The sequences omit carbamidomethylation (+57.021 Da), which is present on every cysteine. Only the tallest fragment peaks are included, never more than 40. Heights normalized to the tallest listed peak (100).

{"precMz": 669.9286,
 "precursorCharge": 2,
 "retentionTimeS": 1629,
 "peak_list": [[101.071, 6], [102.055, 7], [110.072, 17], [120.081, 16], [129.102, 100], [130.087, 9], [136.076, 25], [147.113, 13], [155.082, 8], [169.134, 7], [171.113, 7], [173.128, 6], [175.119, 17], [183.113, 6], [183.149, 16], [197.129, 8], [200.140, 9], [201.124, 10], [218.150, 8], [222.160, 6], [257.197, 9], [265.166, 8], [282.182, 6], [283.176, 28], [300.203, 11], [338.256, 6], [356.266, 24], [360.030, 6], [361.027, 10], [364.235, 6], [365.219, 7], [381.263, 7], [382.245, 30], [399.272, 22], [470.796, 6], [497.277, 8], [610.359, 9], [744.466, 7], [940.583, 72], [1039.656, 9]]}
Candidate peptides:
1) [+43.0058]-KKVPVSVNLLAK - 20%
2) K[+43.0058]KVPVSVNLLAK - 15%
Precursor neutral mass: 1337.843 Da
Peak annotations under the best match: 147.11 y1, 218.15 y2, 744.47 y7, 940.58 y9, 470.80 y9²⁺, 1039.66 y10, 300.20 b2, 399.27 b3, 129.10 y1-H2O, 130.09 y1-NH3, 200.14 y2-H2O, 201.12 y2-NH3, 283.18 b2-NH3, 381.26 b3-H2O, 382.25 b3-NH3, 610.36 internal PVSVNL

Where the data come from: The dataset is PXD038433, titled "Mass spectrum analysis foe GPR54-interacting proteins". Sample from Mus musculus. The study asks how the GPCR Gpr54, activated by kisspeptin-10 (Kp-10), controls Src kinase activity in osteoclasts. Gpr54 was immunoprecipitated from RAW264.7 macrophage lysates with or without 20 minutes of Kp-10 treatment, and co-precipitated proteins, especially phosphatases, were identified by label-free mass spectrometry. The sample: strain: RAW264.7; material: macrophage cell line whole-cell lysate; time: 20 minutes; extract: anti-Gpr54 immunoprecipitation, on-bead tryptic digest. Protease for the digest: trypsin. The measurements used Q Exactive as the mass spectrometer and HCD for fragmentation.